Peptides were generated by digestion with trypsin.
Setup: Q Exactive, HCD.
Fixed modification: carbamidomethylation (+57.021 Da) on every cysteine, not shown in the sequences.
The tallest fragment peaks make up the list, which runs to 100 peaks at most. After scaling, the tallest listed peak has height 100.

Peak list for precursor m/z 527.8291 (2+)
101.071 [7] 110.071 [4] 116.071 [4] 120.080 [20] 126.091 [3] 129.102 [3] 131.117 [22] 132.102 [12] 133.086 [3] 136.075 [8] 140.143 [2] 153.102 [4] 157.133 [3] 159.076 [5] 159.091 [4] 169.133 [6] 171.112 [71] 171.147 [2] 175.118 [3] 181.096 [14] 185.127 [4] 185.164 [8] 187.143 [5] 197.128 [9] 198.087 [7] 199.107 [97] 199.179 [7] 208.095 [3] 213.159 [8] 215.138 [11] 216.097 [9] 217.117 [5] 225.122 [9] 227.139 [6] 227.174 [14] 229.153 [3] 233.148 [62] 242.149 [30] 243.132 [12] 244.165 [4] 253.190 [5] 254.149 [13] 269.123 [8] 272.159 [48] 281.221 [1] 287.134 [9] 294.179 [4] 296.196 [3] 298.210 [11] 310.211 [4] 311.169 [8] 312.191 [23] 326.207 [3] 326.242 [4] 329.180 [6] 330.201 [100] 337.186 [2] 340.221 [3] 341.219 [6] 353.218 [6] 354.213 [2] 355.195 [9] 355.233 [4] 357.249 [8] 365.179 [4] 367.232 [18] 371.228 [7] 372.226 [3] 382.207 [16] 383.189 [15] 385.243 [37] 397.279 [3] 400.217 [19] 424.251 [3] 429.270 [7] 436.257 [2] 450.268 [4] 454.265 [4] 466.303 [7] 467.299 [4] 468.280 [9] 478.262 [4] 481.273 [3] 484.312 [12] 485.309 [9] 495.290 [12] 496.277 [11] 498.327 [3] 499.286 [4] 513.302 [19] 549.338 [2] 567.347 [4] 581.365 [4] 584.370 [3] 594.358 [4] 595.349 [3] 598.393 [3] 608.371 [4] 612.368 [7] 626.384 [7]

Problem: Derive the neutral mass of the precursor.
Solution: (m/z − 1.00728) × 2 = 1053.644 Da.

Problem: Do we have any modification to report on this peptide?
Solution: No, none to report.

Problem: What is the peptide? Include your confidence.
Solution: IQSALLVPTL - 99%

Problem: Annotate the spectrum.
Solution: 330.20 is y3, 233.15 is y2, 272.16 is int(SAL), 385.24 is int(SALL), 242.15 is b2, 312.19 is y3-H2O, 400.22 is b4, 513.30 is b5, 382.21 is b4-H2O, 383.19 is b4-NH3, 254.15 is int(SAL-H2O), 132.10 is y1, 495.29 is b5-H2O, 215.14 is y2-H2O, 298.21 is int(ALL), 496.28 is b5-NH3, 225.12 is b2-NH3, 287.13 is int(QSA), 485.31 is a5, 311.17 is b3-H2O, 269.12 is int(QSA-H2O), 626.38 is b6, 101.07 is imm(Q), 429.27 is y4, 329.18 is b3, 326.24 is int(LLV), 310.21 is int(LVP), 608.37 is b6-H2O, 397.28 is int(ALLV), 598.39 is a6

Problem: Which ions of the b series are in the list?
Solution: b2, b3, b4, b5 and b6.

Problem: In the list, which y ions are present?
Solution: y1, y2, y3 and y4.

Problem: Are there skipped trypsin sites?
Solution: Count: 0.

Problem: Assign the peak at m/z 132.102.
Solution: Ion y1 is the peak at m/z 132.102: the last residue (L), charge 1+.